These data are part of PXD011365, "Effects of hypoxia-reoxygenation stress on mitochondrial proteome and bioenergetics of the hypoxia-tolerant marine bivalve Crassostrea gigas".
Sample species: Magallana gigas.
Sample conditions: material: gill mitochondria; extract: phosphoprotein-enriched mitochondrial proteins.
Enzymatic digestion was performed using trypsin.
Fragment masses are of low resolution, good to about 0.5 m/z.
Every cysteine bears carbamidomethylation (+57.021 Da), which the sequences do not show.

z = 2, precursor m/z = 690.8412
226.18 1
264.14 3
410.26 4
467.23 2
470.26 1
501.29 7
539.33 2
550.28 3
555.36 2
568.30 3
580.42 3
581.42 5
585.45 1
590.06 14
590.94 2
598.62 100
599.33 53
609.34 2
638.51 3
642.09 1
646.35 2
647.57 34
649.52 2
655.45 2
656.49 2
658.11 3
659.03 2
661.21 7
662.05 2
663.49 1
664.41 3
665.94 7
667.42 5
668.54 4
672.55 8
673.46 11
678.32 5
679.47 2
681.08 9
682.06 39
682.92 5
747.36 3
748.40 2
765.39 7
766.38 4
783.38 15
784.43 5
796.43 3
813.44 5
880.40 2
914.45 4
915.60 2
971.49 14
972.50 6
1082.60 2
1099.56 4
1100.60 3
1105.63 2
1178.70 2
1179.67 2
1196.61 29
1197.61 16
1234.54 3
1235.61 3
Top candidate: SPPQGTQSPPQEK
Estimated probability: 0.99
Order not fixed by the main ion series: Q7-S8, P10-Q11
Annotated peaks: 264.14 b3-H2O | 410.26 b4 | 467.23 b5 | 501.29 y4 | 568.30 b6 | 580.42 y5-H2O | 590.06 y11-H2O(2+) | 598.62 y11(2+) | 647.57 y12(2+) | 667.42 y6-H2O | 678.32 b7-H2O | 682.06 parent-H2O(2+) | 765.39 b8-H2O | 783.38 b8 | 784.43 b8+i | 796.43 y7-NH3 | 813.44 y7 | 880.40 b9 | 914.45 y8 | 915.60 y8+i | 971.49 y9 | 972.50 y9+i | 1099.56 y10 | 1100.60 y10+i | 1105.63 b11 | 1196.61 y11 | 1197.61 y11+i | 1234.54 b12 | 1235.61 b12+i